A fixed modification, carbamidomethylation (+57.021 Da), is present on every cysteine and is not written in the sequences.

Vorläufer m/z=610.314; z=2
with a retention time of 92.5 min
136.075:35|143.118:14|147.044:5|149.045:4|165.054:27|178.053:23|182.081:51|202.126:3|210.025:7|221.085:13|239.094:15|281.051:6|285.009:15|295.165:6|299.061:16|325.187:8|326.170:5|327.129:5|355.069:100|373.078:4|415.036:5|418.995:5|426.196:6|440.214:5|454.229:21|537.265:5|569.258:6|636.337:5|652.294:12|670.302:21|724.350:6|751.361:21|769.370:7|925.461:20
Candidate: DPLNETVVGLY
Match confidence: 0.99
PTMs: none
Calculated mass: 1218.6132 Da
Share of listed intensity explained: 43%
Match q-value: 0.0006
Cleavage: one end was not made by the enzyme
Order not fixed by the main ion series: D1-L3, V8-G9
Peaks accounted for: 182.081 [y1] | 295.165 [y2] | 326.170 [b3] | 440.214 [b4] | 569.258 [b5] | 670.302 [b6] | 769.370 [b7] | 925.461 [b9] | 652.294 [b6-H2O] | 751.361 [b7-H2O] | 325.187 [int PLN] | 454.229 [int PLNE] | 136.075 [Imm-Y]

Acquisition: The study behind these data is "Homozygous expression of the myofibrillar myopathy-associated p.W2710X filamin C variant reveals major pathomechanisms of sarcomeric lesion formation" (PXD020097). The sample material stems from Mus musculus. Laser microdissection of type I and II soleus fiber sarcoplasm; formic acid lysis, reduction/alkylation, tryptic digestion; ~200 ng peptides on UltiMate 3000 nano LC coupled to Q Exactive, label-free DDA; Mascot search, spectral counting. The sample: material: soleus muscle fiber sarcoplasm, laser-microdissected; extract: tryptic digest. The protease here was trypsin. What were the spectra measured on? Q Exactive.